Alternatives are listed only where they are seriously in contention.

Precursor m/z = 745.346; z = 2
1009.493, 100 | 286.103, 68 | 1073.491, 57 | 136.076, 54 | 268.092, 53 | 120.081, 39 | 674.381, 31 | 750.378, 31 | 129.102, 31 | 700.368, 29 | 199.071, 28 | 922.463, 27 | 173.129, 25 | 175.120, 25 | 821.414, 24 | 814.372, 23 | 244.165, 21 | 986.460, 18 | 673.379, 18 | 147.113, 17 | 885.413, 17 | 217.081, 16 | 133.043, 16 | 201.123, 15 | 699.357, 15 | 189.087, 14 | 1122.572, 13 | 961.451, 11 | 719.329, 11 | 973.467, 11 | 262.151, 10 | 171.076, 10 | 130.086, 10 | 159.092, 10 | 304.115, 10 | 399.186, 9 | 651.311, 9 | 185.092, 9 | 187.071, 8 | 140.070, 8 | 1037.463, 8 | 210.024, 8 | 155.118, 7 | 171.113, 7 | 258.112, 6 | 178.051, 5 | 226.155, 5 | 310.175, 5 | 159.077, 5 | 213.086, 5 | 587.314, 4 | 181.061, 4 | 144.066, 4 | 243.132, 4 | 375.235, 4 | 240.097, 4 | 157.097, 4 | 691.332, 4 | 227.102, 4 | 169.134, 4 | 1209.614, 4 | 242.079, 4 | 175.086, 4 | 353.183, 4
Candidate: DTSISTAYM(ox)ELSR, probability 99%
Chemical formula: C61H100N16O25S
Matched intensity: 53%
Protein match: Immunoglobulin heavy variable 1-2 (IGHV1-2, P23083)
Residues: 92-104
Species: Homo sapiens
Assignments:
1009.493, 100 y9-CH4SO | 286.103, 68 b3-H2O | 1073.491, 57 y9 | 136.076, 54 immonium Y | 268.092, 53 unknown | 120.081, 39 unknown | 674.381, 31 unknown | 750.378, 31 y6-CH4SO | 129.102, 31 unknown | 700.368, 29 unknown | 199.071, 28 b2-H2O | 922.463, 27 y8-CH4SO | 173.129, 25 unknown | 175.120, 25 y1 | 821.414, 24 y7-CH4SO | 814.372, 23 y6 | 244.165, 21 unknown | 986.460, 18 y8 | 673.379, 18 unknown | 147.113, 17 unknown | 885.413, 17 y7 | 217.081, 16 b2 | 133.043, 16 unknown | 201.123, 15 unknown | 699.357, 15 unknown | 189.087, 14 a2 | 1122.572, 13 y10-CH4SO | 961.451, 11 unknown | 719.329, 11 unknown | 973.467, 11 unknown | 262.151, 10 y2 | 171.076, 10 unknown | 130.086, 10 unknown | 159.092, 10 unknown | 304.115, 10 b3 | 399.186, 9 b4-H2O | 651.311, 9 y5 | 185.092, 9 unknown | 187.071, 8 unknown | 140.070, 8 unknown | 1037.463, 8 unknown | 210.024, 8 unknown | 155.118, 7 unknown | 171.113, 7 unknown | 258.112, 6 unknown | 178.051, 5 unknown | 226.155, 5 unknown | 310.175, 5 unknown | 159.077, 5 unknown | 213.086, 5 unknown | 587.314, 4 y5-CH4SO | 181.061, 4 unknown | 144.066, 4 unknown | 243.132, 4 unknown | 375.235, 4 y3 | 240.097, 4 unknown | 157.097, 4 unknown | 691.332, 4 unknown | 227.102, 4 unknown | 169.134, 4 unknown | 1209.614, 4 y11-CH4SO | 242.079, 4 unknown | 175.086, 4 unknown | 353.183, 4 unknown

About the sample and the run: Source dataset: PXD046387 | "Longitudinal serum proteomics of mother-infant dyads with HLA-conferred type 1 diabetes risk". Sample source (organism): Homo sapiens. Experimental condition: material: serum; clinical group: HLA-conferred type 1 diabetes risk. Protease: trypsin. The spectra come from Q Exactive HF, and fragmentation was by HCD.